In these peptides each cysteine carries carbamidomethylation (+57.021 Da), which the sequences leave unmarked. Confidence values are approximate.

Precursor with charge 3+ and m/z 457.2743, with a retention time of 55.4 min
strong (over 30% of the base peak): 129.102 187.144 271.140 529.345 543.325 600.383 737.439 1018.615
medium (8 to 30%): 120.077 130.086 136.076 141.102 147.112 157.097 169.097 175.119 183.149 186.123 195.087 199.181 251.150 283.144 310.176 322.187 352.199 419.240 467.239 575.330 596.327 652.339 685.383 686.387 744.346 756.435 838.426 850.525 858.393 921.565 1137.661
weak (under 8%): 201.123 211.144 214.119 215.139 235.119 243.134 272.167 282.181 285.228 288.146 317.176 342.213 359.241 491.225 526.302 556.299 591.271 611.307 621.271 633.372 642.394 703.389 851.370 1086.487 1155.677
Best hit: TLHPAIHAGILAR
Certainty: near certain
Calculated monoisotopic mass: 1368.7990 Da | Explained intensity: 38% | Bonds covered: 9 of 12 | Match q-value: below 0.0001 | Observed mass: 1368.801 Da | Order not fixed by the main ion series: T1-L2, G9-I10, L11-A12
Peak labels: [(175.12, "y1"), (187.14, "a2"), (215.14, "b2"), (282.18, "int(PAI)"), (322.19, "int(AIH)"), (342.21, "y3-NH3"), (352.20, "b3"), (359.24, "y3"), (419.24, "int(LHPA)"), (529.35, "y5"), (600.38, "y6"), (633.37, "b6"), (737.44, "y7"), (850.53, "y8"), (921.57, "y9"), (1018.62, "y10"), (1155.68, "y11")]
Probable co-eluting peptide: GVNVPALSR (2+, m/z 456.77): b2 157.10, b3 271.14, y5 543.33, y6 642.39, y7 756.44

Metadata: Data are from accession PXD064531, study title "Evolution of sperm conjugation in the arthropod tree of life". Recorded for this sample: organism: Cuerna striata; material: spermatostyles (pooled from several males); extract: SDS-PAGE gel slice, in-gel tryptic digest; fraction: gel slice 3. Cleavage enzyme: trypsin. What were the spectra measured on? Orbitrap Fusion Lumos.